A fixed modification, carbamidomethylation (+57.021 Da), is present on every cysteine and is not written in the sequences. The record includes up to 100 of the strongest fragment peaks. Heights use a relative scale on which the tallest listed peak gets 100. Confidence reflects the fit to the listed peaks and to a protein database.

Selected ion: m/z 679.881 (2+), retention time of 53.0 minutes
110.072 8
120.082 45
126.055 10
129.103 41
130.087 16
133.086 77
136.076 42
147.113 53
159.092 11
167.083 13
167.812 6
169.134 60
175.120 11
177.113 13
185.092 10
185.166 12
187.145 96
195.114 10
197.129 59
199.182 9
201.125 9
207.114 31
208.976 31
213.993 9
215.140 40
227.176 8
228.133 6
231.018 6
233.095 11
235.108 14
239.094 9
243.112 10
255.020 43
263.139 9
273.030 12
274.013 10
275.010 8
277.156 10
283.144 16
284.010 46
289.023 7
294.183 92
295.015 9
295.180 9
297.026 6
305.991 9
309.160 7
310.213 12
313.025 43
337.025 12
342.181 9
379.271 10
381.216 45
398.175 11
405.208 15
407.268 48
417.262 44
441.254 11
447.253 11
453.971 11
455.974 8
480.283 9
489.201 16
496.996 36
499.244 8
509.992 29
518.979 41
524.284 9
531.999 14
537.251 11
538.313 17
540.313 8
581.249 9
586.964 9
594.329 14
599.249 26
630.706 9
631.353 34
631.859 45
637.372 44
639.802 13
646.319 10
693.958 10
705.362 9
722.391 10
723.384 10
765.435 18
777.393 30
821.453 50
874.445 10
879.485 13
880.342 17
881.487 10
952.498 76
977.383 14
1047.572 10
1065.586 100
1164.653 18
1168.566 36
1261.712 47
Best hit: PPVIMVQNVSFK (prob. 99%)
PTMs: none
Organism: Homo sapiens
Stretches of unproven order: none
Assigned peaks: 1065.586 = b10; 294.183 = b3; 952.498 = y8; 147.113 = y1; 821.453 = y7; 407.268 = b4; 1261.712 = y11; 631.859 = y11(2+) 13C; 120.082 = Imm-F; 381.216 = y3; 637.372 = b6; 129.103 = y1-H2O; 631.353 = y11(2+); 765.435 = b7; 1164.653 = y10; 538.313 = b5; 130.087 = y1-NH3; 594.329 = y5; 879.485 = b8; 310.213 = int(PVI); 441.254 = int(PVIM); 195.114 = b2; 1047.572 = b10-H2O; 277.156 = y2-NH3; 379.271 = a4; 722.391 = y6; 705.362 = y6-NH3; 480.283 = y4; 342.181 = int(VQN); 524.284 = y9-H2O(2+)

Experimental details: The sample was prepared from Homo sapiens. Fragmentation mode: HCD.